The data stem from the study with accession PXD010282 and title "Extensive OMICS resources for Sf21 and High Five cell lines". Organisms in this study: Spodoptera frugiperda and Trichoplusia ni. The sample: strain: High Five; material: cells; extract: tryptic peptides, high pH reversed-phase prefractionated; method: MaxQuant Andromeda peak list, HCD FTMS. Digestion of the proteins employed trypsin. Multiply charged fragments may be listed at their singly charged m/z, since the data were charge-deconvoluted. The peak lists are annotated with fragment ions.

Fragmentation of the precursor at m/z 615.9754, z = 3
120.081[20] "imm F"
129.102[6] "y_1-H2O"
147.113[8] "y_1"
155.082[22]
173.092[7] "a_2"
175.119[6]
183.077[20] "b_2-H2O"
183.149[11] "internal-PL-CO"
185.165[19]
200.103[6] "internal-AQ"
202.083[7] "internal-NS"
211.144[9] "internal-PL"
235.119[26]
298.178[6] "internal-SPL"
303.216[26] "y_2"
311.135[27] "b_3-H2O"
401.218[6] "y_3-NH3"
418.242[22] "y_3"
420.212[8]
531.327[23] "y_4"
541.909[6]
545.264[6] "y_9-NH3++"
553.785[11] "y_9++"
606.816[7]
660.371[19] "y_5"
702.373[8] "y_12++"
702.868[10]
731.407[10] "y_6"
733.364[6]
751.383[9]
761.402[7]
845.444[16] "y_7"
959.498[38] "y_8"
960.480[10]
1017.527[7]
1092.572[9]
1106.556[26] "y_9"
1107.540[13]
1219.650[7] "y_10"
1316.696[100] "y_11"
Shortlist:
1. EAQNSPLFNNAEIN(+0.98)RK | 99%
Modified residues: deamidation on N14; Chemical formula: C78H124N24O28; Calculated mass: 1844.9017 Da; Mass error: +1.5 ppm; Share of listed intensity explained: 73%; Bond coverage: 12 of 15; Taxon: Trichoplusia ni; Observed mass: 1844.904 Da; Order not shown by the fragments: E1-N4